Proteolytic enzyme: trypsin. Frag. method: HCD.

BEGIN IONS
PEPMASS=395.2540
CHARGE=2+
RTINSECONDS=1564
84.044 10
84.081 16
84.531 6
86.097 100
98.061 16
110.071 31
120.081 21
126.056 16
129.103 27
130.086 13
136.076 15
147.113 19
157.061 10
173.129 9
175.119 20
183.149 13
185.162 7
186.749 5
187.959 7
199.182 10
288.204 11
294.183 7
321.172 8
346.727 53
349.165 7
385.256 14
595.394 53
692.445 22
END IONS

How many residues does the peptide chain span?
The peptide is 7 residues long.

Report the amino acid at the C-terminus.
That is arginine (R).

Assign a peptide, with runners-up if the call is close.
PPPLPLR - 0.90; PPPPLLR - 0.05

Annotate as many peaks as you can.
Imm-L/I at 86.097, y1 at 175.119, y2 at 288.204, y6^2+ at 346.727, y3 at 385.256, y5 at 595.394, y6 at 692.445

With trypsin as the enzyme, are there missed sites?
The peptide contains none.

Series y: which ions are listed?
y1, y2, y3, y5 and y6.

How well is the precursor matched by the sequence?
From the calculated m/z, 395.2527, an error of +3.3 ppm follows.

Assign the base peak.
m/z 86.097 is labelled Imm-L/I, which refers to the immonium ion of leucine or isoleucine.